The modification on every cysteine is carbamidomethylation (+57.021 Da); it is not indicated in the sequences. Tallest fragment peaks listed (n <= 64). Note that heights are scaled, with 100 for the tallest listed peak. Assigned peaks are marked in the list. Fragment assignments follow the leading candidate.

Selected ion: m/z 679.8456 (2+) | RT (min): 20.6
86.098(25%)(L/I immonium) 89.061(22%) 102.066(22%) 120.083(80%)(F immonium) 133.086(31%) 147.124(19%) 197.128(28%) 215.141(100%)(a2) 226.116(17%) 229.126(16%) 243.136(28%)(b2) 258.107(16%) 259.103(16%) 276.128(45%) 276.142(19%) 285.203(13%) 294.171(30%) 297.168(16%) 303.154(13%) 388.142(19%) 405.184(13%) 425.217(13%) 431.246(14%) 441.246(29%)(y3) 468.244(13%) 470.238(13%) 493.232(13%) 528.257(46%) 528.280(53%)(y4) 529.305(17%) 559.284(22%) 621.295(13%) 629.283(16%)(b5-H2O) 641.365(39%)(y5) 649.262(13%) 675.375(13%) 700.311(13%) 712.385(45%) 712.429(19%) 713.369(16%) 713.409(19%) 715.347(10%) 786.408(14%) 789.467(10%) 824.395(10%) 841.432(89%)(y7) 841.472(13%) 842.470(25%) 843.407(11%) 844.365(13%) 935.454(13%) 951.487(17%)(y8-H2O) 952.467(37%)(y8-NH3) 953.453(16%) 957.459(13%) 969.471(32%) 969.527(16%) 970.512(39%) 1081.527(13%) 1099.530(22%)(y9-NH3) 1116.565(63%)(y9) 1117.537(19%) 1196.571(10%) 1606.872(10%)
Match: EIFQEALSFFK (confidence 99%)
Mods: none | Elemental formula: C66H95N13O18 | Theoretical neutral mass: 1357.6918 Da | Residues whose order the peaks leave open: E1-I2, F3-Q4, E5-A6, F9-K11

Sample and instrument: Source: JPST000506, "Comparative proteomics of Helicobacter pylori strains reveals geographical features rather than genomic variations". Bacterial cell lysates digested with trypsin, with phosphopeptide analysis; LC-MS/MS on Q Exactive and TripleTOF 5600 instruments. Sample conditions: organism: Helicobacter pylori. Cleaved with trypsin.